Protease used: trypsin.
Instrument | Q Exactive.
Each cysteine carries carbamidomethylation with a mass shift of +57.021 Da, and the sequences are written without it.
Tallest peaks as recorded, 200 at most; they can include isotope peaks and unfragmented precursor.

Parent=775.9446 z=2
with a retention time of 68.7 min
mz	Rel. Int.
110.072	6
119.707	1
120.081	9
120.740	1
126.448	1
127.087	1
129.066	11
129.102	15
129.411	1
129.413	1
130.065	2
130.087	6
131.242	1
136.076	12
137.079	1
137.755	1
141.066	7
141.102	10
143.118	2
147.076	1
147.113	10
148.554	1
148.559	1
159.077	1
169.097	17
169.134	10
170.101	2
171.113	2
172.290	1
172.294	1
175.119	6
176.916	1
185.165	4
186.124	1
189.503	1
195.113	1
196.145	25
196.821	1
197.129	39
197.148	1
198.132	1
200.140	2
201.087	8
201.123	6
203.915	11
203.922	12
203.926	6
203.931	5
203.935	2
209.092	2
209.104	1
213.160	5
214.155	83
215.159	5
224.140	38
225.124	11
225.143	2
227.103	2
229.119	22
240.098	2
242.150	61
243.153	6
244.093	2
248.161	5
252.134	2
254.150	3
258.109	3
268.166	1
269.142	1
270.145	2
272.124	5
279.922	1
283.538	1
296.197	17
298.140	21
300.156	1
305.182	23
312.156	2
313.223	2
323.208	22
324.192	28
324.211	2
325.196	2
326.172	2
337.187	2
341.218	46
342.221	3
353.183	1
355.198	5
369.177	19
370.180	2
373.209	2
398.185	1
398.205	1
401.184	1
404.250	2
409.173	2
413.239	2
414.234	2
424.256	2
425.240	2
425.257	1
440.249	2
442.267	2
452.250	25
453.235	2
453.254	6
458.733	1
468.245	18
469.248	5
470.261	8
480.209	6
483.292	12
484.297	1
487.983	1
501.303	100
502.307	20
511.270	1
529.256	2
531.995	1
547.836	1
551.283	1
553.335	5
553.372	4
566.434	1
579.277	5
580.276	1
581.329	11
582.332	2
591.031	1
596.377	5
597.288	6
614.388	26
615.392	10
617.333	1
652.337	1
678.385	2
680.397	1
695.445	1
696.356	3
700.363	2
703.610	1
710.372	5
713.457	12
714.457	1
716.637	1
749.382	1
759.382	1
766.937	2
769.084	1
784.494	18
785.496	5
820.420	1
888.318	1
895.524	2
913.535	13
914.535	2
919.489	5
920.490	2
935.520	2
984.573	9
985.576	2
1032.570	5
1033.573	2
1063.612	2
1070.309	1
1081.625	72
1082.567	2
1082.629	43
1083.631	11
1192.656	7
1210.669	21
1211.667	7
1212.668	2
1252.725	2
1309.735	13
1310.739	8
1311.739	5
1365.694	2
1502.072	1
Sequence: QLVEPAEAVLPVGTK
Confidence in the match: 99%
Mods: none
Formula: C70H119N17O22
Theoretical neutral mass: 1549.8716 Da
Share of listed intensity explained: 81%
Cleavages seen: 13 of 14
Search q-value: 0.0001
Order not shown by the fragments: Q1-L2
Fragment annotation:
147.11	y1
248.16	y2
305.18	y3
404.25	y4
501.30	y5
614.39	y6
713.46	y7
784.49	y8
913.54	y9
984.57	y10
1081.63	y11
1210.67	y12
1309.74	y13
242.15	b2
341.22	b3
470.26	b4
129.10	y1-H2O
130.09	y1-NH3
483.29	y5-H2O
596.38	y6-H2O
695.45	y7-H2O
895.52	y9-H2O
1063.61	y11-H2O
1192.66	y12-H2O
224.14	b2-H2O
225.12	b2-NH3
323.21	b3-H2O
324.19	b3-NH3
452.25	b4-H2O
453.24	b4-NH3
749.38	b7-H2O
820.42	b8-H2O
919.49	b9-H2O
1032.57	b10-H2O
214.16	a2
313.22	a3
442.27	a4
766.94	p-H2O 2+
141.07	GT-H2O internal
141.10	PA-CO internal
143.12	AV-CO internal
159.08	GT internal
169.10	PA internal
169.13	PV-CO internal
171.11	AV internal
185.17	LV-CO internal
197.13	PV internal
201.09	AE internal
201.12	VE-CO internal
209.09	EP-H2O internal
213.16	LV internal
227.10	EP internal
229.12	VE internal
254.15	PVG internal
272.12	AEA internal
298.14	EPA internal
300.16	EAV internal
326.17	VEP internal
355.20	PVGT internal
369.18	PAEA internal
413.24	EAVL internal
468.25	PAEAV internal
581.33	PAEAVL internal
170.10	PA internal 13C
198.13	PV internal 13C
215.16	a2 13C
225.14	b2-H2O 13C
243.15	b2 13C
324.21	b3-H2O 13C
325.20	b3-NH3 13C
342.22	b3 13C
370.18	PAEA internal 13C
453.25	b4-H2O 13C
469.25	PAEAV internal 13C
484.30	y5-H2O 13C
502.31	y5 13C
582.33	PAEAVL internal 13C
615.39	y6 13C
714.46	y7 13C
785.50	y8 13C
914.54	y9 13C
920.49	b9-H2O 13C
985.58	y10 13C
1033.57	b10-H2O 13C
1082.63	y11 13C
1083.63	y11 13C2
1211.67	y12 13C
1212.67	y12 13C2
1310.74	y13 13C
1311.74	y13 13C2